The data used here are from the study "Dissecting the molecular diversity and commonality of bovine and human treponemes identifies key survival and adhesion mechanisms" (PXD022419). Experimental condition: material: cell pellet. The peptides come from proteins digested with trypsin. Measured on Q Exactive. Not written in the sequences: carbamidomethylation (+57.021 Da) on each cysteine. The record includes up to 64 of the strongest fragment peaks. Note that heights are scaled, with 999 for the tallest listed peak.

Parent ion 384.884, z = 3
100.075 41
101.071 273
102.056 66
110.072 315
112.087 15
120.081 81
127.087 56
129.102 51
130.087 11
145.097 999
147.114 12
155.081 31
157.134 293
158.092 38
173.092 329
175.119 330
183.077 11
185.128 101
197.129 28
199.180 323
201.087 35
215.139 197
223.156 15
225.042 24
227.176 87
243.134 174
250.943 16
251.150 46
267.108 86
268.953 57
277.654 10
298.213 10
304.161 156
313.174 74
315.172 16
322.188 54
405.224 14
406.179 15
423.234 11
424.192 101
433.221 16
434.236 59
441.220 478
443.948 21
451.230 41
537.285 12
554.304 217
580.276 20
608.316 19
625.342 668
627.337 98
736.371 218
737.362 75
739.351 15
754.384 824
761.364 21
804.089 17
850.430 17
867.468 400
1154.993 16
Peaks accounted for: {"imm. E": 102.056, "imm. H": 110.072, "imm. R-NH3": 112.087, "a2": 145.097, "b2-H2O": 155.081, "internal AI-CO": 157.134, "y1-NH3": 158.092, "b2": 173.092, "y1": 175.119, "internal EA-H2O": 183.077, "internal AI": 185.128, "internal IL-CO": 199.180, "internal EA": 201.087, "internal LE-CO": 215.139, "internal LH-CO": 223.156, "internal IL": 227.176, "internal LE": 243.134, "internal LH": 251.150, "internal HE": 267.108, "y4^2": 277.654, "internal AIL": 298.213, "y2": 304.161, "y5^2": 313.174, "internal ALH": 322.188, "y3-NH3": 424.192, "y7^2": 434.236, "y3": 441.220, "internal EALH": 451.230, "y4": 554.304, "y5-NH3": 608.316, "y5": 625.342, "y6-H2O": 736.371, "y6-NH3": 737.362, "y6": 754.384, "y7": 867.468}
Best candidate: TAILEALHER, 0.99
PTMs: none
Chemical formula: C50H85N15O16
Monoisotopic mass: 1151.6299 Da
Matched intensity: 88%
Cleavages seen: 8 of 9
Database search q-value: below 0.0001
Source protein: PTS sugar transporter subunit IIA (fruA, A0A0B7GQS5)
Measured neutral mass: 1151.630 Da